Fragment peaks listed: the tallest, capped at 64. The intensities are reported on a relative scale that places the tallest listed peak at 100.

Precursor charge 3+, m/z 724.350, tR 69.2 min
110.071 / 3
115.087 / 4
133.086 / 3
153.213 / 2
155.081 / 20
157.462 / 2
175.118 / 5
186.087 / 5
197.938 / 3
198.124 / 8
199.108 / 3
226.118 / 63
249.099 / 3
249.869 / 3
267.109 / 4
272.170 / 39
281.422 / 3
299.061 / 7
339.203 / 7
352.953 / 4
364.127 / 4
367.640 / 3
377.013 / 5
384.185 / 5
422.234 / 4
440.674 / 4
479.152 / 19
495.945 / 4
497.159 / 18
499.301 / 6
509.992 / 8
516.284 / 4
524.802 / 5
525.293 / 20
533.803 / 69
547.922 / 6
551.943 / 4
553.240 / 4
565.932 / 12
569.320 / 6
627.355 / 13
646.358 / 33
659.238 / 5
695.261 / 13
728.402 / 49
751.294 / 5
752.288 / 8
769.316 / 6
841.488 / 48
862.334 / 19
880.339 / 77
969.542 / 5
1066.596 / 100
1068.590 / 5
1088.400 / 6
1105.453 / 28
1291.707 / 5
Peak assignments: 110.071 (H immonium); 155.081 (int PG); 175.118 (y1); 186.087 (int GQ); 198.124 (int QP-CO); 199.108 (int PT); 226.118 (int QP); 249.099 (b2-H2O); 267.109 (b2); 272.170 (y2); 339.203 (int PQL); 364.127 (b3-H2O); 367.640 (b7-H2O^2); 384.185 (int PTGQ); 440.674 (b8^2); 479.152 (b4-H2O); 497.159 (b4); 499.301 (y4); 524.802 (y9-H2O^2); 525.293 (y9-NH3^2); 533.803 (y9^2); 569.320 (y10^2); 627.355 (y5); 646.358 (y12^2); 695.261 (b6); 728.402 (y6); 752.288 (b7); 841.488 (y7); 862.334 (b8-H2O); 880.339 (b8); 969.542 (y8); 1066.596 (y9); 1105.453 (b11); 1291.707 (y12)
Best match: EHDDPTGQPGAPQLTQNIPR
Certainty: 0.99
Modified residues: none; Chemical formula: C91H143N29O33; Calculated mass: 2170.0403 Da; Explained intensity: 87%; From protein: Zinc finger protein 488 (ZNF488, Q96MN9); Residues: 121-140; Protein's organism: Homo sapiens; Residues whose order the peaks leave open: E1-H2, P5-T6, P9-G10, N17-I18

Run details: The sample originates from Homo sapiens. Digestion was done with trypsin. The experiment used HCD for fragmentation.